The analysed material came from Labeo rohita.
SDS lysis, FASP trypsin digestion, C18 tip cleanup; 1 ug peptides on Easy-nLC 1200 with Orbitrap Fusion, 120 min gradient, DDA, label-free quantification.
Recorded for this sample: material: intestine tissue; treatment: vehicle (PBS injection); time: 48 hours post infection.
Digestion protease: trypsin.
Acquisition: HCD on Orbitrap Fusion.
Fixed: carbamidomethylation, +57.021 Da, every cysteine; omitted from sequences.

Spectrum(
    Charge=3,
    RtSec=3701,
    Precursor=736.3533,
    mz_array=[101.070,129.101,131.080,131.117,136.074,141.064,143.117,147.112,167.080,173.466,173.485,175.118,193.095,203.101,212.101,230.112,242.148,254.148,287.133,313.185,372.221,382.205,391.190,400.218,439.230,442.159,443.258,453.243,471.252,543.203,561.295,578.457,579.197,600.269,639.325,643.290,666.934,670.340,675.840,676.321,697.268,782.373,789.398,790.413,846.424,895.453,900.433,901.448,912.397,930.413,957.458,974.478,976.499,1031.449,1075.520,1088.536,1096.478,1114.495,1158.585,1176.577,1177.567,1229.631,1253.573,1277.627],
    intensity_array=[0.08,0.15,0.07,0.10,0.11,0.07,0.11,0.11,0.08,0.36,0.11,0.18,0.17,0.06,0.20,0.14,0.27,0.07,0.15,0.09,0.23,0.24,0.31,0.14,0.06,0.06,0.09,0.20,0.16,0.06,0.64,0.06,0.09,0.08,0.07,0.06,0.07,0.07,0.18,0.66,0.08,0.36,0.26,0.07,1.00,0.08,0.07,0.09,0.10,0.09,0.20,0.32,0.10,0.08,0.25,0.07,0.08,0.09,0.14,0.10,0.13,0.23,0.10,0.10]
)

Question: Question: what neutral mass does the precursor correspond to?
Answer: In daltons, 2206.038, from (m/z − 1.00728) × 3.

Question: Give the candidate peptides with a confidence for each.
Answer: {"GTAGLAGTDGETTTQGLDGLSER": "confident, 99%"}

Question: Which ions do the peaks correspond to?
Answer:
175.118 y1 +R
391.190 y3 +SE
561.295 y5 +GL
676.321 y6 +D
789.398 y7 +L
846.424 y8 +G
974.478 y9 +Q
1075.520 y10 +T
1176.577 y11 +T
1277.627 y12 +T
230.112 b3 +GTA
287.133 b4 +G
400.218 b5 +L
471.252 b6 +A
930.413 b11
1031.449 b12 +T
957.458 y9-NH3
141.064 b2-H2O
212.101 b3-H2O
382.205 b5-H2O
453.243 b6-H2O
912.397 b11-H2O
1114.495 b13-H2O
131.080 a2
372.221 a5
443.258 a6
203.101 int(TT)
242.148 int(AGL)
313.185 int(AGLA)
101.070 Imm-Q

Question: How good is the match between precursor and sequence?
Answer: +1.4 ppm, based on a calculated m/z of 736.3523.

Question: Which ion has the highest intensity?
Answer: The peak at m/z 846.424 is y8: the last 8 residues (GLDGLSER), charge 1+.

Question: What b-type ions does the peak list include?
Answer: b3, b4, b5, b6, b11 and b12.